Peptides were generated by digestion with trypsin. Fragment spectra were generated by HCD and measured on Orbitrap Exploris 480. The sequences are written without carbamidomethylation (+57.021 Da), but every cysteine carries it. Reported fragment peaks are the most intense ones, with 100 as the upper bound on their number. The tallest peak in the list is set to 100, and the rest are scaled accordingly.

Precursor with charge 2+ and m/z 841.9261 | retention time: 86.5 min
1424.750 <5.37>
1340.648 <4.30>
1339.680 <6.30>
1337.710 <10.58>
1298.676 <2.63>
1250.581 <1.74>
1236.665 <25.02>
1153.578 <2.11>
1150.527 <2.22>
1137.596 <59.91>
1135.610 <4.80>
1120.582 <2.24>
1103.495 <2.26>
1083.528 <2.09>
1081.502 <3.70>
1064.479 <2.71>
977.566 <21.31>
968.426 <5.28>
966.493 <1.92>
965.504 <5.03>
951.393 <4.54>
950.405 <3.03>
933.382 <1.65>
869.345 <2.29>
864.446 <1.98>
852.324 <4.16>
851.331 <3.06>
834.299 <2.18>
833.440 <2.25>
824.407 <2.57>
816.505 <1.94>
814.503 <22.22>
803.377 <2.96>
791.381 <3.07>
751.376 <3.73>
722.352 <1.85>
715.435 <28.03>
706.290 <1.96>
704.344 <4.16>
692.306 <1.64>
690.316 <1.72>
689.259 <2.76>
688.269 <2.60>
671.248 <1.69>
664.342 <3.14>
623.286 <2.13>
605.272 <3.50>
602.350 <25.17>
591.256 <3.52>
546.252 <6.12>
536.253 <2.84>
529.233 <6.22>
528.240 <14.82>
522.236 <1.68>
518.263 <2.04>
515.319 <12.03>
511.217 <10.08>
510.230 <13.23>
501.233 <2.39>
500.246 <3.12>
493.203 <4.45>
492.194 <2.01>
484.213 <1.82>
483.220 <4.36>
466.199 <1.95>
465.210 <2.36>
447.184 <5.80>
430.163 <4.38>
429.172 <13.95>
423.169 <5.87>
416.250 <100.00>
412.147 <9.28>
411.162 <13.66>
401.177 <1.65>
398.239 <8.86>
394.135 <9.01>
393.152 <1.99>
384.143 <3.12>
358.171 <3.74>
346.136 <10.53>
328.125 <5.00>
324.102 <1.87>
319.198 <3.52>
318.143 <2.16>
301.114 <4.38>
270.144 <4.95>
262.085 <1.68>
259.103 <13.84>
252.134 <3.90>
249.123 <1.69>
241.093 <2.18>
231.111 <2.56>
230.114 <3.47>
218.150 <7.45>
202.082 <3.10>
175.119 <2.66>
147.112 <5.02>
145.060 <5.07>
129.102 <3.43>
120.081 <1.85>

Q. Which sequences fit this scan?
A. SGNSTVCYVLSVPTAK [high, 99%]

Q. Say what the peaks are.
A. 129.10 = y1-H2O | 145.06 = b2 | 147.11 = y1 | 202.08 = internal NS | 218.15 = y2 | 231.11 = a3 | 241.09 = b3-H2O | 252.13 = internal PTA-H2O | 259.10 = b3 | 270.14 = internal PTA | 318.14 = a4 | 319.20 = y3 | 324.10 = internal CY | 328.13 = b4-H2O | 346.14 = b4 | 398.24 = y4-H2O | 416.25 = y4 | 423.17 = internal VCY | 429.17 = b5-H2O | 447.18 = b5 | 515.32 = y5 | 522.24 = internal VCYV | 528.24 = b6-H2O | 536.25 = internal CYVL | 546.25 = b6 | 602.35 = y6 | 688.27 = b7-H2O | 689.26 = b7-NH3 | 715.44 = y7 | 814.50 = y8 | 851.33 = b8-H2O | 852.32 = b8-NH3 | 869.35 = b8 | 950.41 = b9-H2O | 951.39 = b9-NH3 | 977.57 = y9 | 1064.48 = b10-NH3 | 1081.50 = b10 | 1137.60 = y10 | 1150.53 = b11-H2O | 1236.67 = y11 | 1250.58 = b12-NH3 | 1337.71 = y12 | 1424.75 = y13

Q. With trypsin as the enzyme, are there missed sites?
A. Count: 0.

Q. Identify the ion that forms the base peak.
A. mz=416.250; ion=y4; description=the last 4 residues (PTAK), charge 1+